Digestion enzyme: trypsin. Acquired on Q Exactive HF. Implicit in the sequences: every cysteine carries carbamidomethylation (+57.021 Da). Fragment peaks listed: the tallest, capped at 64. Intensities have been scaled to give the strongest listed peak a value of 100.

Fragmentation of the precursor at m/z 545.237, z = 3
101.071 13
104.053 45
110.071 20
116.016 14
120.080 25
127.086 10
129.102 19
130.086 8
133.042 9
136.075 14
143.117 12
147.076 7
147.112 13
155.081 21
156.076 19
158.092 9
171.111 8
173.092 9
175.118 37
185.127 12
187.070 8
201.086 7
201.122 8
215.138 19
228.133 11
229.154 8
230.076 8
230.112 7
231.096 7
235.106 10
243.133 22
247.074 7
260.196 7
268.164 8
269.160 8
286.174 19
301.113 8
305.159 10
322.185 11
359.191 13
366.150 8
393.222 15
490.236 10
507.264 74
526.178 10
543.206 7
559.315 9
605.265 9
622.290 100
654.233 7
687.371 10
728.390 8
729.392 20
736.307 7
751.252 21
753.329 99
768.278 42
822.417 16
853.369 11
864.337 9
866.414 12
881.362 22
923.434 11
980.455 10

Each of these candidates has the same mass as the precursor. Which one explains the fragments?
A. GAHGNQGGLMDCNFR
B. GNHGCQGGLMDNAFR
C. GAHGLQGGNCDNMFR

Best fit: B

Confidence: 0.99
Identified fragments: y1 = 175.12 | y2 = 322.19 | y3 = 393.22 | y4 = 507.26 | y5 = 622.29 | y6 = 753.33 | y7 = 866.41 | y8 = 923.43 | y9 = 980.46 | b4 = 366.15 | b5 = 526.18 | b6 = 654.23 | b8 = 768.28 | b9 = 881.36 | y1-NH3 = 158.09 | y2-NH3 = 305.16 | y4-NH3 = 490.24 | y5-NH3 = 605.27 | y6-NH3 = 736.31 | b8-NH3 = 751.25 | b9-NH3 = 864.34 | a9 = 853.37 | internal GL-CO = 143.12 | internal GL = 171.11 | internal GGL = 228.13 | internal DN = 230.08 | internal MD = 247.07 | internal DNA = 301.11 | imm Q = 101.07 | imm M = 104.05 | imm H = 110.07 | imm F = 120.08 | imm C(cam) = 133.04